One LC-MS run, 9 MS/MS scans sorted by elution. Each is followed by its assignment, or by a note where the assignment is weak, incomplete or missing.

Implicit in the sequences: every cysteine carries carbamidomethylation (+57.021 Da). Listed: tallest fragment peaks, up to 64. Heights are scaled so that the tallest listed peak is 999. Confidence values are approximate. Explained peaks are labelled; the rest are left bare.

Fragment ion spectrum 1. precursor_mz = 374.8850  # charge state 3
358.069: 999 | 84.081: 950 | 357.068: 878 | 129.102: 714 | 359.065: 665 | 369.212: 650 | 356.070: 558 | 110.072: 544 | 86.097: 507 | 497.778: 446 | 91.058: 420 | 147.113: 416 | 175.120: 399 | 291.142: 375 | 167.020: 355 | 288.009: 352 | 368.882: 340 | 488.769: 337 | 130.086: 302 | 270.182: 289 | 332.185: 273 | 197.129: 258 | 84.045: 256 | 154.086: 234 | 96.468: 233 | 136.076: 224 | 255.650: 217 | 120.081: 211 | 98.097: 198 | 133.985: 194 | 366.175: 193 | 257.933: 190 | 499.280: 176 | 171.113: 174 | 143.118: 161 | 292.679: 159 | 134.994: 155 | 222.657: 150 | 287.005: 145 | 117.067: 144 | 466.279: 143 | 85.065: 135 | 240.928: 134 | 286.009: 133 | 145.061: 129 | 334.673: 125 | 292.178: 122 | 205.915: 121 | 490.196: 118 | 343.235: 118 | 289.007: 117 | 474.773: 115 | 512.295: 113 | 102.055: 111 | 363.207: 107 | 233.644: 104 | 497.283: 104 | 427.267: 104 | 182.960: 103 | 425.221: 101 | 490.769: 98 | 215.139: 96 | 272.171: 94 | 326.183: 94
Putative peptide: none found

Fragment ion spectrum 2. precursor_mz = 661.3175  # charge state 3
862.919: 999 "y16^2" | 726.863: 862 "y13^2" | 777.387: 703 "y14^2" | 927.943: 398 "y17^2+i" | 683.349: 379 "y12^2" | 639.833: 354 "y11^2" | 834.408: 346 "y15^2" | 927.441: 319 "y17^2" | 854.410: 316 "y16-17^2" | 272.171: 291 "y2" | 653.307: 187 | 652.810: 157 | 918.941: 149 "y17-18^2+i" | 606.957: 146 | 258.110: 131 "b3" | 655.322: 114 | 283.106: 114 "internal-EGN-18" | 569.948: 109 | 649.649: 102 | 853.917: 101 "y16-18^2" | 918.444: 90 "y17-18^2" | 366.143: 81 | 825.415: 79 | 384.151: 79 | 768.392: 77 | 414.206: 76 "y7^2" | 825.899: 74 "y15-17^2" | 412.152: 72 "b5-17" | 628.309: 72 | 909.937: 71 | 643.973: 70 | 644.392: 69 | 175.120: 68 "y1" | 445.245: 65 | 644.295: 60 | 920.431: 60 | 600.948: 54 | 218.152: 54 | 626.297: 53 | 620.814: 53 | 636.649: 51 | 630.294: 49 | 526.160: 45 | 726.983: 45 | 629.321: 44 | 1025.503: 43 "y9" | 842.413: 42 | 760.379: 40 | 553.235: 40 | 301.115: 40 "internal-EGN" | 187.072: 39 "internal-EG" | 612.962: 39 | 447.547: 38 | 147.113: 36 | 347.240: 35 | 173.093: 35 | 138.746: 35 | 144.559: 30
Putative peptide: GAEGNTSSPRPTPNQSEPR
Probability: 0.99

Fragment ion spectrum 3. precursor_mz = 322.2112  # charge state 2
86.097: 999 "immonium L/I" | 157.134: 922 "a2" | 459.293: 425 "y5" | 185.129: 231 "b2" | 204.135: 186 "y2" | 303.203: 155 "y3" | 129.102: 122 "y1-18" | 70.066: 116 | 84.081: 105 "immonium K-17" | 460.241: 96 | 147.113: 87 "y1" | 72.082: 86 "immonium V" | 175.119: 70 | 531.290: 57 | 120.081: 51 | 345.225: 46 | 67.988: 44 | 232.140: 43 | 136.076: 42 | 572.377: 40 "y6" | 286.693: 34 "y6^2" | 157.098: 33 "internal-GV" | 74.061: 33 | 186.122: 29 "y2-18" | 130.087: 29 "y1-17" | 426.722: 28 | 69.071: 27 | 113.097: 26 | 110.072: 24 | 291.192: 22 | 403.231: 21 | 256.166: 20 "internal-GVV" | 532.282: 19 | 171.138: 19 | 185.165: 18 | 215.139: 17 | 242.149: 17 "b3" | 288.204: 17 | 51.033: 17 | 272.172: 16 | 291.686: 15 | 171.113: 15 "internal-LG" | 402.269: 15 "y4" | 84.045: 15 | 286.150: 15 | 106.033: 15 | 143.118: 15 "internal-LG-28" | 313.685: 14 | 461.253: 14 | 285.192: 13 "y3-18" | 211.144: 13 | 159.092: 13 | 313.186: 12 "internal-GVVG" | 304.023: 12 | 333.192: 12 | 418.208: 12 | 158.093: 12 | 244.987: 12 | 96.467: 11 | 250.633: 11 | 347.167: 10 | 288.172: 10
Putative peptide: ALGVVGK
Probability: 0.95

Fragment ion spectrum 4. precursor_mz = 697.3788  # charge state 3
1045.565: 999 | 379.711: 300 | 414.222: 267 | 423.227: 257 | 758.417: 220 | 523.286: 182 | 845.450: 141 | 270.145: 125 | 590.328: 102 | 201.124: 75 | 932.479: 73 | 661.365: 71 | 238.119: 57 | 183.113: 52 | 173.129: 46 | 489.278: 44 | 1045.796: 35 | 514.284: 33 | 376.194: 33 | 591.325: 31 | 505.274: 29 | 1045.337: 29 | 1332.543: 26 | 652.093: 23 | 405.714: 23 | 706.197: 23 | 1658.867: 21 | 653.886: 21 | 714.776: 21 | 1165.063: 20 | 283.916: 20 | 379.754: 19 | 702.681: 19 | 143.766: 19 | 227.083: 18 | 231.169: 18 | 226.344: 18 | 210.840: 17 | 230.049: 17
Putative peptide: no reliable match

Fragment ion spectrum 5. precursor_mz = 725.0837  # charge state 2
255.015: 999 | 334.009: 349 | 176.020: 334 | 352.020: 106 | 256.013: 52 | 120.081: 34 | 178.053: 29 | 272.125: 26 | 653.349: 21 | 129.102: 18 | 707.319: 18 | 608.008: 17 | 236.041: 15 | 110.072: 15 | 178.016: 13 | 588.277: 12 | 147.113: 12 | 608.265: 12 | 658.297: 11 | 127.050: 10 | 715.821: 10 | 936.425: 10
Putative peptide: unknown

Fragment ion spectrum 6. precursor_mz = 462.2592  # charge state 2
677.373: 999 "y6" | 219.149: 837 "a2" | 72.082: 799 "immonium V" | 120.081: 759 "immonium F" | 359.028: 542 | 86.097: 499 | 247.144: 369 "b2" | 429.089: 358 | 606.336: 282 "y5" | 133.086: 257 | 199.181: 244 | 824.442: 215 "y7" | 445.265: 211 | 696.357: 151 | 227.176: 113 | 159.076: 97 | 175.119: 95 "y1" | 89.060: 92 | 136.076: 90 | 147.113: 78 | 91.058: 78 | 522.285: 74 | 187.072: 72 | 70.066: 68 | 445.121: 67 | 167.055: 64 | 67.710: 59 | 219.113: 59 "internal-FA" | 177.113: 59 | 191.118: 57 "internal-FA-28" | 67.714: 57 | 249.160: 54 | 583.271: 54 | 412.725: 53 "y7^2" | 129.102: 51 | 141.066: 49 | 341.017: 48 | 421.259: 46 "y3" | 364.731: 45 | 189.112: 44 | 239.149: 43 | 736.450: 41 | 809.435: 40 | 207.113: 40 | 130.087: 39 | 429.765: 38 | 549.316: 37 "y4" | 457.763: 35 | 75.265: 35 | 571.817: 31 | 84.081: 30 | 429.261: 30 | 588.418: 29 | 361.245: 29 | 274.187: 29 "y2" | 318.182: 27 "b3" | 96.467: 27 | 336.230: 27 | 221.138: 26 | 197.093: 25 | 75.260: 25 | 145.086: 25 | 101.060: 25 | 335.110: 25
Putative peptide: VFAGQFVR
Probability: 0.98

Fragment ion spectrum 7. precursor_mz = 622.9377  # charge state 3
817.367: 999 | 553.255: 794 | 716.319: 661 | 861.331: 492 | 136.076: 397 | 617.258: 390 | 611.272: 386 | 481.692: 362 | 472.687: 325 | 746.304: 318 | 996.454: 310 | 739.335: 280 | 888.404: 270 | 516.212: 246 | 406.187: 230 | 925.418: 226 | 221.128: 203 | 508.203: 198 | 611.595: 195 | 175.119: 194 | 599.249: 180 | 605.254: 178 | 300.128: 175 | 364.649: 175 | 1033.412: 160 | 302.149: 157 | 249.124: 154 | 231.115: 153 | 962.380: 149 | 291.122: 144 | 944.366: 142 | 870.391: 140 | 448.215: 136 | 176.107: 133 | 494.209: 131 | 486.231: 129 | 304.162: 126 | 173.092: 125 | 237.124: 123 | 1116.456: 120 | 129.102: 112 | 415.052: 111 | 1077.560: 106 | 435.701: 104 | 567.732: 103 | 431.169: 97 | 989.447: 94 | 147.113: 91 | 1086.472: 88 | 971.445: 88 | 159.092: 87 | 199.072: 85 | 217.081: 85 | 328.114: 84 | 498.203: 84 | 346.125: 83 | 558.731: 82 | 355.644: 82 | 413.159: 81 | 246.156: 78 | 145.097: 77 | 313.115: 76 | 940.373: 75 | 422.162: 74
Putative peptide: not identified

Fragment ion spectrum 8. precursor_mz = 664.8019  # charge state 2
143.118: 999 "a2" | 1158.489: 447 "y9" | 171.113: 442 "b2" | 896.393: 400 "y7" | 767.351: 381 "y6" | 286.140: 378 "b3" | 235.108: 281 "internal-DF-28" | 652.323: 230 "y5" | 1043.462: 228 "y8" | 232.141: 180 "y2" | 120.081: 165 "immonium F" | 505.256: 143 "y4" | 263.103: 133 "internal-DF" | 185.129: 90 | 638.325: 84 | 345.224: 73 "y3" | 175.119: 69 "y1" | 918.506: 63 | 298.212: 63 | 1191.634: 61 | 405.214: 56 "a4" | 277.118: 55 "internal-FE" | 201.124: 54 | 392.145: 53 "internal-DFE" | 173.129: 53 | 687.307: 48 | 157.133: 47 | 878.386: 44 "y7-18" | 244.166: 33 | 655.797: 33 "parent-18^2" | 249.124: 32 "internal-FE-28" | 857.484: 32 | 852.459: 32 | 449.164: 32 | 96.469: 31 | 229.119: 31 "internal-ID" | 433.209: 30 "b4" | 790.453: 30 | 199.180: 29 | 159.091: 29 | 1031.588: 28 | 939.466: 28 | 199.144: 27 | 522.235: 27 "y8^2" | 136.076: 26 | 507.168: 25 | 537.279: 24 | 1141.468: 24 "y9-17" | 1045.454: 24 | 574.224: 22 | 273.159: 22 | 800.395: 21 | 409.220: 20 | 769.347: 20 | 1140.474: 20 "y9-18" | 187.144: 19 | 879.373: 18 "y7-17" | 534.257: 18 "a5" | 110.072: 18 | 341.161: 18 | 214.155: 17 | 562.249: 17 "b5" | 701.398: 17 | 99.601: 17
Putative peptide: GIDFEDFCLGR
Probability: 0.99
Apparently also in the isolation window: ISADYHLPLETITQFSR [z=3] - 201.124 (b2), 409.220 (y3), 537.279 (y4), 638.325 (y5), 687.307 (b6), 800.395 (b7), 852.459 (y7), 1191.634 (y10)

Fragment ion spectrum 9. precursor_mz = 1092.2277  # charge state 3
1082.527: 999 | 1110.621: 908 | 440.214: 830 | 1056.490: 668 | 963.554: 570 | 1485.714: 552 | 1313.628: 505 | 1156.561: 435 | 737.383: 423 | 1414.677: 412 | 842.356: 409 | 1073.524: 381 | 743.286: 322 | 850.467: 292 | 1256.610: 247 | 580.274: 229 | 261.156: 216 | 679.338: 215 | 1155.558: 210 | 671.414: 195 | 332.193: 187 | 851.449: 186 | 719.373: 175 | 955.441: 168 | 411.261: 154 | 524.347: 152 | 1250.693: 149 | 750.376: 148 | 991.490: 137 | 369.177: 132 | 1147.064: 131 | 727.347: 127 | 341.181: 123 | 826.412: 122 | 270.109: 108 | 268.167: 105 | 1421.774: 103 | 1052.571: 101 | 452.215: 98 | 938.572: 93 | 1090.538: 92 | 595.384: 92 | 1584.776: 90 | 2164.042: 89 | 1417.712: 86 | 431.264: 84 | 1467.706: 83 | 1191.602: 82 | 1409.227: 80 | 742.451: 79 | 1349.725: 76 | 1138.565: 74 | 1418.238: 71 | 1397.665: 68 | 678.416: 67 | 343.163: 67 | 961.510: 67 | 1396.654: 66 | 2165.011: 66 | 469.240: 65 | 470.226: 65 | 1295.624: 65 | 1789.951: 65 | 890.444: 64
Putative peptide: unknown

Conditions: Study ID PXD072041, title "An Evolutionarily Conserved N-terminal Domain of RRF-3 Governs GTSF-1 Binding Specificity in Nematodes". The study covers Caenorhabditis briggsae and Pristionchus pacificus. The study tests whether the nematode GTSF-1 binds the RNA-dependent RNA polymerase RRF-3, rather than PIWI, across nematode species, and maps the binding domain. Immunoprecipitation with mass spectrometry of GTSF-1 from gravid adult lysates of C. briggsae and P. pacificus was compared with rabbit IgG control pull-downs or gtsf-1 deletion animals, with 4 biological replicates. Gravid adult lysate immunoprecipitation; short SDS-PAGE run, in-gel trypsin digestion, StageTip desalting; nano-LC C18 94 min gradient on Q Exactive Plus, top 10 data-dependent acquisition, label-free quantification with MaxQuant. Experimental condition: material: whole animals (gravid adults); genotype: wild type; treatment: IgG control (rabbit IgG); time: adult; extract: immunoprecipitation. Digestion enzyme: trypsin. Spectra were recorded on Q Exactive Plus using HCD fragmentation.